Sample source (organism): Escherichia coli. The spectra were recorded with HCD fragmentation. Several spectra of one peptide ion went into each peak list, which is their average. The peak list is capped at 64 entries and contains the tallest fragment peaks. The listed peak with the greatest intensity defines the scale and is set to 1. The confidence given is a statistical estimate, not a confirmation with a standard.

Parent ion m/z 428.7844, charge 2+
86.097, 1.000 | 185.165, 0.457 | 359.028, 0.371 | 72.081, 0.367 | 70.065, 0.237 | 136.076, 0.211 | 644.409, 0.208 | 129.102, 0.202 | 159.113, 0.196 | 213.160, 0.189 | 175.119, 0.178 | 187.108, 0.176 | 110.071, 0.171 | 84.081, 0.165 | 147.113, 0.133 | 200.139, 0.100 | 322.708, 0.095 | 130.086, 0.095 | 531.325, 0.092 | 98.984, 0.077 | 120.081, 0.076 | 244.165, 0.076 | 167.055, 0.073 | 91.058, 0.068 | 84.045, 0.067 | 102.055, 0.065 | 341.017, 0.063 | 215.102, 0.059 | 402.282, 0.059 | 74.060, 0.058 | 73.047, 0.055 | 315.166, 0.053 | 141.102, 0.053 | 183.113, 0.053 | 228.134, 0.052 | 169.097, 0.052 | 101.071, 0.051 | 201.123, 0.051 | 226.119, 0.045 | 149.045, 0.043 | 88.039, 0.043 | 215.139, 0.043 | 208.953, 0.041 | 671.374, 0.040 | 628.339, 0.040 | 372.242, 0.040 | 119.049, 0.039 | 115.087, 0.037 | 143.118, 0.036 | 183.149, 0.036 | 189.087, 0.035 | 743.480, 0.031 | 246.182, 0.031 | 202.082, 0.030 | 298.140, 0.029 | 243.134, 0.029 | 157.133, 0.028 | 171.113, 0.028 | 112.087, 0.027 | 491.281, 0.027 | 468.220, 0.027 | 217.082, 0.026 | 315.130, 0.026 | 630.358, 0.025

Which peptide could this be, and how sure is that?
  IVIEVKR - 0.99

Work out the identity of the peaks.
ion	m/z
y1	175.119
y3	402.282
y4	531.325
y5	644.409
y5^2+	322.708
y6	743.480
y6^2+	372.242
b2	213.160
a2	185.165
int. IE-CO	215.139
int. IE	243.134
V immonium	72.081
E-H2O immonium	84.045
K-NH3 immonium	84.081
L/I immonium	86.097
E immonium	102.055
R-NH3 immonium	112.087

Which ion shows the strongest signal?
mz=86.097; ion=L/I immonium; description=the immonium ion of leucine or isoleucine

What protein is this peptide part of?
DNA gyrase subunit A (gyrA, P0AES4), residues 303 to 309.